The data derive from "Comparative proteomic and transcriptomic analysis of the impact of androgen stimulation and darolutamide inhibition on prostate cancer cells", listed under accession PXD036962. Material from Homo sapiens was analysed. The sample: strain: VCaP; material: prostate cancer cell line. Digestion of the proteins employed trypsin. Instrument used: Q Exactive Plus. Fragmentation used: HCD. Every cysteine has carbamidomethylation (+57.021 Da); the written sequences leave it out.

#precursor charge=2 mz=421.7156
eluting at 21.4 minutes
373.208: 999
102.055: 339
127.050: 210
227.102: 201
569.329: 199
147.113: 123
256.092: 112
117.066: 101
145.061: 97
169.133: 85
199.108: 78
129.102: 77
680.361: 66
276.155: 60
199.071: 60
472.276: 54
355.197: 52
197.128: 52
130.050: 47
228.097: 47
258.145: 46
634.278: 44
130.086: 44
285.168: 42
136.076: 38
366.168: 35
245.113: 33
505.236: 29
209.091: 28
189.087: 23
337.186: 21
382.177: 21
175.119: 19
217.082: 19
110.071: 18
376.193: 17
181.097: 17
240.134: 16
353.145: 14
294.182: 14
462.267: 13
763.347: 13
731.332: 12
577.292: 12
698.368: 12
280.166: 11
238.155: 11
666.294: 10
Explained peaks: 147.113: y(1) +K | 276.155: y(2) +E | 373.208: y(3) +P | 472.276: y(4) +V | 569.329: y(5) +P | 285.168: y(5)++ | 698.368: y(6) +E | 145.061: b(2) +GS | 129.102: y(1)-H2O | 130.086: y(1)-NH3 | 258.145: y(2)-H2O | 355.197: y(3)-H2O | 680.361: y(6)-H2O | 127.050: b(2)-H2O | 256.092: b(3)-H2O | 353.145: b(4)-H2O | 117.066: a(2) | 169.133: int PV-CO | 189.087: int SE-CO | 197.128: int PV | 199.071: int SE-H2O | 199.108: int EP-CO | 209.091: int EP-H2O | 217.082: int SE | 227.102: int EP | 294.182: int PVP | 102.055: imm(E)
Candidate sequences:
1) GSEPVPEK: confident
Mods: none
Theoretical neutral mass: 841.4181 Da
Matched intensity: 87%
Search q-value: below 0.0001
Species: Homo sapiens
Order not fixed by the main ion series: G1-S2